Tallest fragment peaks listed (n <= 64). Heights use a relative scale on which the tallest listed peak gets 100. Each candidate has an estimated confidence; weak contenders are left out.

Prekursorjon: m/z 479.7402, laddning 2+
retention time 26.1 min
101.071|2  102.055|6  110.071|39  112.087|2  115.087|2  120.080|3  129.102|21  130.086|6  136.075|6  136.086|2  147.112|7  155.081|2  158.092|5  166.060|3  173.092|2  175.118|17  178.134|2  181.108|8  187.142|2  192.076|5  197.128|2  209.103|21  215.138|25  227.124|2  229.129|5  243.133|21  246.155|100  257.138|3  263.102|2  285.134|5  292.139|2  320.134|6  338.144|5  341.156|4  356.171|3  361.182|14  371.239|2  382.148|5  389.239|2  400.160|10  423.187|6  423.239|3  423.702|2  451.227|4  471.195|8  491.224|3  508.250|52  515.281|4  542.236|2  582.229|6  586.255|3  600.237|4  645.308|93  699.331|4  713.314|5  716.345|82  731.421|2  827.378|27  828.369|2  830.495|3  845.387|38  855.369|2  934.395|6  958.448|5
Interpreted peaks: 175.118 (y1) | 246.155 (y2) | 361.182 (y3) | 508.250 (y4) | 645.308 (y5) | 716.345 (y6) | 845.387 (y7) | 243.133 (b2) | 451.227 (b4) | 158.092 (y1-NH3) | 229.129 (y2-NH3) | 491.224 (y4-NH3) | 827.378 (y7-H2O) | 215.138 (a2) | 181.108 (int AH-CO) | 209.103 (int AH) | 257.138 (int HF-CO) | 263.102 (int FD) | 285.134 (int HF) | 320.134 (int EAH-H2O) | 338.144 (int EAH) | 356.171 (int AHF) | 400.160 (int HFD) | 471.195 (int AHFD) | 102.055 (immonium E) | 110.071 (immonium H) | 112.087 (immonium R-NH3) | 120.080 (immonium F)
Candidates, best first:
1. IEAHFDAR, probability 0.99
Molecular formula: C42H63N13O13 | Mass error: -1.0 ppm | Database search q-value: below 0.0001 | Protein's organism: Mus musculus

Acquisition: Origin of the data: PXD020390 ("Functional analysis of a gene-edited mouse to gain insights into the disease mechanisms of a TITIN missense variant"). The sample material stems from Mus musculus. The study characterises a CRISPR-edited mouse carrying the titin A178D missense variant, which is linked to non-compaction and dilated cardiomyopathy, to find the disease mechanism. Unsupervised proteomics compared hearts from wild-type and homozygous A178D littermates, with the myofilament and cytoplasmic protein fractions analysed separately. Heart proteins fractionated into myofilament and cytoplasmic fractions; digestion on S-Trap 96-well plates following the manufacturer's protocol; LC-MS/MS on a Q Exactive. Conditions of this sample: material: heart. Digestion: trypsin. The data come from Q Exactive.